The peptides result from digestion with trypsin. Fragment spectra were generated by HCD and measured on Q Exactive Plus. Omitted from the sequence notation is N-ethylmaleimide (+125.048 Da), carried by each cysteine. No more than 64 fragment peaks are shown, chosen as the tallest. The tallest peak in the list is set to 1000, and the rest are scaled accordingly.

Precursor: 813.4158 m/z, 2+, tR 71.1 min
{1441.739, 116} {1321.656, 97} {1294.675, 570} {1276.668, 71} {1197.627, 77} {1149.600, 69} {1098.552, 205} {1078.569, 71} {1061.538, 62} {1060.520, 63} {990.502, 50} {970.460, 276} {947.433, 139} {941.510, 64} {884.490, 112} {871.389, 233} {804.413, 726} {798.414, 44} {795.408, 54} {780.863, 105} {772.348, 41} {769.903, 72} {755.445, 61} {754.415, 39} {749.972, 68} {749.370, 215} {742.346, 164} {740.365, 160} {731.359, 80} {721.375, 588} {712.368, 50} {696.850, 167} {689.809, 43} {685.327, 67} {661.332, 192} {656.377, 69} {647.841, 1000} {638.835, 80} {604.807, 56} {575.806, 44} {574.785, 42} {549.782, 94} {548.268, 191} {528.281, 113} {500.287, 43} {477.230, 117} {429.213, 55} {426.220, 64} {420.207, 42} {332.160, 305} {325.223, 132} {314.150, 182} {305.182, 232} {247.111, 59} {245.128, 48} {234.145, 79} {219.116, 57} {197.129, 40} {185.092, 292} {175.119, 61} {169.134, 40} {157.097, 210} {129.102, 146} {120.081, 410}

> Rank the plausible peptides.
1. SPFPVKVEGHAGDASK [99%]

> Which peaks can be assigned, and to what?
120.081 -> F immonium; 129.102 -> y1-H2O; 157.097 -> a2; 169.134 -> internal PV-CO; 185.092 -> b2; 197.129 -> internal PV; 234.145 -> y2; 245.128 -> internal PF; 305.182 -> y3; 314.150 -> b3-H2O; 325.223 -> internal PVK; 332.160 -> b3; 420.207 -> y4; 429.213 -> b4; 477.230 -> y5; 500.287 -> a5; 528.281 -> b5; 548.268 -> y6; 549.782 -> y11 2+; 638.835 -> y13-H2O 2+; 647.841 -> y13 2+; 656.377 -> b6; 661.332 -> b13 2+; 685.327 -> y7; 696.850 -> b14 2+; 712.368 -> y14-H2O 2+; 721.375 -> y14 2+; 731.359 -> b15-H2O 2+; 740.365 -> b15 2+; 742.346 -> y8; 755.445 -> b7; 769.903 -> y15 2+; 804.413 -> prec-H2O 2+; 871.389 -> y9; 884.490 -> b8; 941.510 -> b9; 970.460 -> y10; 1061.538 -> b10-NH3; 1078.569 -> b10; 1098.552 -> y11; 1149.600 -> b11; 1197.627 -> y12; 1276.668 -> y13-H2O; 1294.675 -> y13; 1321.656 -> b13; 1441.739 -> y14

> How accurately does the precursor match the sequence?
The computed m/z is 813.4177; the error is therefore -2.4 ppm.

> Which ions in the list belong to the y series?
y2, y3, y4, y5, y6, y7, y8, y9, y10, y11, y12, y13, y14 and y15.